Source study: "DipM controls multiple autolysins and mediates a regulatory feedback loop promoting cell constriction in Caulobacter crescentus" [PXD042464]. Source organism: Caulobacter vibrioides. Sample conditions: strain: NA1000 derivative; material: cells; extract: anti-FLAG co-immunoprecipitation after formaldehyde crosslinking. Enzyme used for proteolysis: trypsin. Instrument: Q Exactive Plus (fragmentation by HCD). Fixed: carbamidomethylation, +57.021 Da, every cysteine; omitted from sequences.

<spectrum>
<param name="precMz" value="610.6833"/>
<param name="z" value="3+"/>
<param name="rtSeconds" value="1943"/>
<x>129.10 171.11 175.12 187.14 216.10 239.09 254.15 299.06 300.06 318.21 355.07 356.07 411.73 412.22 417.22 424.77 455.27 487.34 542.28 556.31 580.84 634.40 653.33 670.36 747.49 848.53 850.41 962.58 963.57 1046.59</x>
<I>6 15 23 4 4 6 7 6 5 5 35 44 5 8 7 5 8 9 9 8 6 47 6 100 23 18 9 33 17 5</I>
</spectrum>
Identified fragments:
670.36 b6
634.40 y5
962.58 y8
175.12 y1
747.49 y6
848.53 y7
171.11 internal AV
487.34 y4
542.28 b10++
556.31 b5
455.27 b4
580.84 y10++
653.33 b6-NH3
1046.59 y9-NH3
424.77 y7++
216.10 internal TN
Best match: RQAVTNPTNTLFAIKR
How sure: secure
Modified residues: none | Calculated monoisotopic mass: 1829.0272 Da | Mass error: +0.5 ppm | Cleavages seen: 9 of 15 | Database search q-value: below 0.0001